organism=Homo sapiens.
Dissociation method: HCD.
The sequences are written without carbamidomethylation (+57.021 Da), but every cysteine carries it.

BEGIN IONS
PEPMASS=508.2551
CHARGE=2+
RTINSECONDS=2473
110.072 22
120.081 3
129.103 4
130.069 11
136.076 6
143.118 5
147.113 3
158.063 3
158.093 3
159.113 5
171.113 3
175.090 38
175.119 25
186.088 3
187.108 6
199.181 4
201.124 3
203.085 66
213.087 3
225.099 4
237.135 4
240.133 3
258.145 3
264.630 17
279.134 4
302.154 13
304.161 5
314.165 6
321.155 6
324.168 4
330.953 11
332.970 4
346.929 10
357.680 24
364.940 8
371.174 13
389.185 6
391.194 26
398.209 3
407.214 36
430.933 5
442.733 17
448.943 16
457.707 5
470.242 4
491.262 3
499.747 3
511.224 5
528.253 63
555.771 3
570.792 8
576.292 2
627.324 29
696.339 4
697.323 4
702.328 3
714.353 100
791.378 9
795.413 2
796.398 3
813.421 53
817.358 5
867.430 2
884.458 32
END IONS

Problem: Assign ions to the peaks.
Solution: y1 at 175.119, y2 at 304.161, y3 at 391.194, y4 at 528.253, y4 2+ at 264.630, y5 at 627.324, y5 2+ at 314.165, y6 at 714.353, y6 2+ at 357.680, y7 at 813.421, y7 2+ at 407.214, y8 at 884.458, y8 2+ at 442.733, b2 at 203.085, b3 at 302.154, b4 at 389.185, y1-NH3 at 158.093, y4-NH3 at 511.224, y6-H2O at 696.339, y6-NH3 at 697.323, y7-H2O at 795.413, y7-NH3 at 796.398, y7-H2O 2+ at 398.209, y8-NH3 at 867.430, b4-H2O at 371.174, b5-H2O at 470.242, a2 at 175.090, int(AV-CO) at 143.118, int(VS-CO) at 159.113, int(AV) at 171.113, int(VS) at 187.108, int(HS) at 225.099, int(VH) at 237.135, int(AVS-H2O) at 240.133, int(AVS) at 258.145, int(SVH) at 324.168, H immonium at 110.072

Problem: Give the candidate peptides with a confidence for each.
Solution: MAVSVHSER
Chance of being right: 99%
Other candidates: nothing close

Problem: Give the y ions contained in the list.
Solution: y1, y2, y3, y4, y5, y6, y7 and y8.

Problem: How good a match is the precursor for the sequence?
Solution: That is an error of +3.9 ppm, since the calculated m/z is 508.2531.

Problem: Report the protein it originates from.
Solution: Epithelial sodium channel subunit delta (SCNN1D, P51172), residues 281 to 289.

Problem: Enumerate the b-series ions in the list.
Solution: b2, b3 and b4.